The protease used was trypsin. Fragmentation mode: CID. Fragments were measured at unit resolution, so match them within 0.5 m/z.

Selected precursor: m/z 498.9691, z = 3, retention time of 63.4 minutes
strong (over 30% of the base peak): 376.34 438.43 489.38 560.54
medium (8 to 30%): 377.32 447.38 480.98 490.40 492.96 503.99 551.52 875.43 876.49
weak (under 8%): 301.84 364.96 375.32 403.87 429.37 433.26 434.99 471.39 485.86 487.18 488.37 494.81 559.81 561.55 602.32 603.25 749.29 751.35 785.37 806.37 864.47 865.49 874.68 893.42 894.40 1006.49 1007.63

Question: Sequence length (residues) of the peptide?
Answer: 10 amino acid residues.

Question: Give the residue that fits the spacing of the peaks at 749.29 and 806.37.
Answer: Measured gap 57.08 versus residue mass 57.02: a match to glycine (G).

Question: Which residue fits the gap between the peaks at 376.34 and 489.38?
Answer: The match is leucine or isoleucine (L/I): gap 113.04, residue mass 113.08.

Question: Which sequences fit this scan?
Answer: [TMT6plex]-SGIDFGSLLK[TMT6plex] (almost certain)

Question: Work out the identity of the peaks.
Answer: b5++ at 375.32; y1 at 376.34; y1 13C at 377.32; b6++ at 403.87; b7-H2O++ or y6-H2O++ at 438.43; y6++ or b7++ at 447.38; y2-H2O at 471.39; b3 at 487.18; b3 13C at 488.37; y2 at 489.38; y2 13C at 490.40; p-H2O+++ at 492.96; b8++ at 503.99; b9-H2O++ at 551.52; b9++ at 560.54; b5 at 749.29; b6 at 806.37; b7-H2O or y6-H2O at 875.43; b8 at 1006.49; b8 13C at 1007.63

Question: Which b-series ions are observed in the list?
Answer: b3, b5, b6, b8 and b9.

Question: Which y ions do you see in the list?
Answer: y1 and y2.

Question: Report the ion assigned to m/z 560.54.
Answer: m/z 560.54, ion b9++, the first 9 residues (SGIDFGSLL), charge 2+.

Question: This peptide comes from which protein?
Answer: ATP-binding cassette sub-family C member 4 (ABCC4, O15439), residues 623 to 632.